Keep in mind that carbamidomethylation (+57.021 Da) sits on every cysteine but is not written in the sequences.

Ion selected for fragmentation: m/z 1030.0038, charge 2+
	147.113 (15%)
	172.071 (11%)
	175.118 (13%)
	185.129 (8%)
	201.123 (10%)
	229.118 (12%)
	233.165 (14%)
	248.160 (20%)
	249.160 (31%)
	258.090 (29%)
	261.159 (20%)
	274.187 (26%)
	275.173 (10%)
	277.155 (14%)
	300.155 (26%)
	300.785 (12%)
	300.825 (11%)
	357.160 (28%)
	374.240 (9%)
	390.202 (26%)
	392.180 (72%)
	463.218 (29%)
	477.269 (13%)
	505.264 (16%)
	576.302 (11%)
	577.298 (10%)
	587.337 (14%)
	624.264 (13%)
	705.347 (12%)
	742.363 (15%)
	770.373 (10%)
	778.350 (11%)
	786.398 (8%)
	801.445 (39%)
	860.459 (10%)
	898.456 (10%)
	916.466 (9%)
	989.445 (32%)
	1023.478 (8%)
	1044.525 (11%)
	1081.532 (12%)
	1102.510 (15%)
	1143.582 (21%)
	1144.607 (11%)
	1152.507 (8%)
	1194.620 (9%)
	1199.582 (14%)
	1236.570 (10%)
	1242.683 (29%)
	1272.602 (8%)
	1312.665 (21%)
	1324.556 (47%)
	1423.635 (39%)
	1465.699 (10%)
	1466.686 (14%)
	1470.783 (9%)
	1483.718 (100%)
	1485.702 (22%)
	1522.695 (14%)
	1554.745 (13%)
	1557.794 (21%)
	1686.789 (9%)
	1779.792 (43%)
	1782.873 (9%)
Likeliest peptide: YIDLAPNGLLHEVTCDTK, 90%
Mods: only the fixed ones
Chemical formula: C90H143N23O30S
Share of listed intensity explained: 37%
Bonds covered: 9 of 17
Species: Rattus norvegicus
Neutral mass: 2057.993 Da
Explained peaks:
- y1, 147.11
- y2, 248.16
- y5, 624.26
- y8, 989.45
- y9, 1102.51
- y13, 1483.72
- y13^2, 742.36
- y14, 1554.75
- y16, 1782.87
- b2, 277.16
- b3, 392.18
- b4, 505.26
- b5, 576.30
- y13-18, 1465.70
- y13-17, 1466.69
- b7-17, 770.37
- a2, 249.16
- a4, 477.27
- DLA internal, 300.16
Further peaks fit a co-eluting peptide: LFEISDIVVQDPSKDVGAK, 2+, precursor 1030.55. Ions: b2 261.16, y3 275.17, y4 374.24, b3 390.20, b6 705.35, y8 801.45, y9 916.47, y10 1044.53, y14 1470.78

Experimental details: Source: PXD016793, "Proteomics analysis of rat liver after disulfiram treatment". Taxonomy: Rattus norvegicus. Conditions of this sample: strain: Sprague-Dawley; material: liver; treatment: none (standard diet alone); dose: 0 mg/kg body weight; medium: standard diet; time: 12 weeks. Protease for the digest: trypsin. Instrument: Q Exactive (fragmentation by HCD).